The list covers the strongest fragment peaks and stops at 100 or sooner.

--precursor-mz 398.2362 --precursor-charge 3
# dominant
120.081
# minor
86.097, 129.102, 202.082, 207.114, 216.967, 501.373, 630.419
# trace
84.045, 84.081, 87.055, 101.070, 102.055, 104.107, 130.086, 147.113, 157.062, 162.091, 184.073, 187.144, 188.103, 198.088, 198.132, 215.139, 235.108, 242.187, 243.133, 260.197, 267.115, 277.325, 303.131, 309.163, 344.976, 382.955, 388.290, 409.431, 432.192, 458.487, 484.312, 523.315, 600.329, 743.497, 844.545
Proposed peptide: FSNTLELKLK
Confidence: confident
Alternative assignments: nothing close
Formula: C55H93N13O16
Calculated monoisotopic mass: 1191.6863 Da
Precursor mass error: +0.4 ppm
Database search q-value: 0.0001
Precursor neutral mass: 1191.687 Da
Order not fixed by the main ion series: none
Fragment annotation: 84.05: immonium E-H2O | 84.08: immonium K-NH3 | 86.10: immonium L/I | 87.06: immonium N | 102.06: immonium E | 120.08: immonium F | 129.10: y1-H2O | 130.09: y1-NH3 | 147.11: y1 | 184.07: int. SN-H2O | 187.14: int. TL-CO | 202.08: int. SN | 207.11: a2 | 215.14: int. TL | 235.11: b2 | 242.19: y2-H2O | 243.13: int. LE | 260.20: y2 | 303.13: int. SNT | 388.29: y3 | 432.19: b4-H2O | 484.31: int. LELK | 501.37: y4 | 523.32: y9^2 | 630.42: y5 | 743.50: y6 | 844.55: y7

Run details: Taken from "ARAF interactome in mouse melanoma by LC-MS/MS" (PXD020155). Sampled organism(s): Mus musculus. The study asks which proteins bind ARAF in NRAS-mutated mouse melanoma cells. Endogenous ARAF was immunoprecipitated from ARAF-only cells (BRAF and CRAF double knockout, 5 replicates) and from control cells with shRNA knockdown of ARAF (4 replicates). The immune complexes were compared by label-free quantitative LC-MS/MS. The sample: strain: NRAS-mutated mouse melanoma cells; material: cultured melanoma cells; medium: HAM F-12 with 10% fetal bovine serum; extract: anti-ARAF immunoprecipitation, on-bead tryptic digest. The digest was prepared with trypsin. Tandem mass spectra were obtained on Q Exactive HF-X by means of HCD fragmentation.